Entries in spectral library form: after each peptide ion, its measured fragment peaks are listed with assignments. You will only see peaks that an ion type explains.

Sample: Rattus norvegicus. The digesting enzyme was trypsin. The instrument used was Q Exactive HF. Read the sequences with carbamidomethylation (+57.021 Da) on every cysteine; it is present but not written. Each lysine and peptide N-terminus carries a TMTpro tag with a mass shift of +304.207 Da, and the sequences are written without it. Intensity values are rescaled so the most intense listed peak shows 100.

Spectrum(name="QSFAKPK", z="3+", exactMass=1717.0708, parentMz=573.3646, productMz=[305.214,433.273,451.320,520.305,548.372,667.373,738.405,1051.711,1142.717,1170.712,1285.814,1718.077], relInt=[20.5,19.8,13.4,9.5,89.8,12.0,18.1,8.2,7.4,29.1,15.3,100.0], annotation=["intact tag","b1","y1","b2","y2","b3","b4","y4","a5","b5","y6","precursor"])
Probability: 0.99

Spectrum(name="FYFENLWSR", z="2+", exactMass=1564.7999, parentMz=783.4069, productMz=[112.087,120.081,136.076,158.092,159.092,175.119,245.124,262.151,305.214,424.288,431.203,448.230,452.282,561.314,615.346,658.330,675.357,762.415,774.400,804.399,891.456,951.467,1005.499,1090.588,1114.530,1118.584,1565.805], relInt=[3.0,8.5,4.2,3.6,16.2,16.1,3.8,4.0,7.0,7.0,4.1,4.7,11.6,4.4,11.5,5.9,20.5,9.3,3.1,4.0,13.1,7.8,23.6,3.4,18.9,12.4,100.0], annotation=["Imm-R-NH3","Imm-F","Imm-Y","y1-NH3","Imm-W","y1","y2-NH3","y2","intact tag","a1","y3-NH3","y3","b1","y4","b2","y5-NH3","y5","b3","precursor-H2O++","y6","b4","y7","b5","a6","y8","b6","precursor"])
Probability: 0.99

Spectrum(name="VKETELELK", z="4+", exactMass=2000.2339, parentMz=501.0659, productMz=[215.139,243.134,305.214,404.282,451.319,564.403,675.437,693.446,836.584,937.632,965.627,1038.679,1048.663,1066.674,1167.721,1177.705,1195.716,1280.805,1308.800,1409.847,1437.843], relInt=[4.5,3.8,6.6,6.2,57.7,34.3,6.9,11.4,18.9,3.2,21.2,4.0,16.6,21.2,20.1,8.6,100.0,7.5,26.0,5.1,20.9], annotation=["internal EL-CO","internal EL","intact tag","b1","y1","y2","y3-H2O","y3","b2","a3","b3","a4","b4-H2O","b4","a5","b5-H2O","b5","a6","b6","a7","b7"])
Probability: 0.99

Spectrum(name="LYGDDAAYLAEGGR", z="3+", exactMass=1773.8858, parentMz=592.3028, productMz=[136.076,175.119,289.162,305.214,418.204,418.298,451.146,489.241,581.362,602.325,638.383,753.409,765.389,836.425,868.436,939.473,1010.511], relInt=[100.0,20.3,22.5,16.8,22.7,46.6,10.9,73.2,30.2,62.1,12.8,20.4,64.2,27.7,98.2,50.1,68.0], annotation=["Imm-Y","y1","y3","intact tag","y4","b1","internal YGDD","y5","b2","y6","b3","b4","y7","y8","b5","b6","b7"])
Probability: 0.99

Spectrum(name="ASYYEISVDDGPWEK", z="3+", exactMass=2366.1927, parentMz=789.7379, productMz=[136.076,155.081,159.092,159.113,187.108,256.144,284.139,293.113,305.214,376.251,451.320,463.283,562.351,580.362,598.351,608.336,626.346,749.415,766.441,863.494,890.458,918.452,920.517,1003.542,1031.536,1035.542,1100.558,1118.568,1132.558,1150.569,1199.627,1447.689,1504.713], relInt=[31.6,5.1,5.8,7.0,4.6,11.2,8.9,5.5,6.3,9.0,53.7,10.1,9.6,47.0,5.0,4.9,48.7,3.9,26.6,39.4,8.0,100.0,20.4,4.1,22.2,7.5,29.2,15.4,4.4,12.9,4.5,4.1,4.9], annotation=["Imm-Y","internal GP","Imm-W","internal SV-CO","internal SV","internal PW-CO","internal PW","internal YE","intact tag","b1","y1","b2","y2-H2O","y2","a3","b3-H2O","b3","y3-NH3","y3","y4","a5","b5","y5","a6","b6","y6","b7-H2O","b7","y7-H2O","y7","b8-H2O","b10","b11"])
Probability: 0.99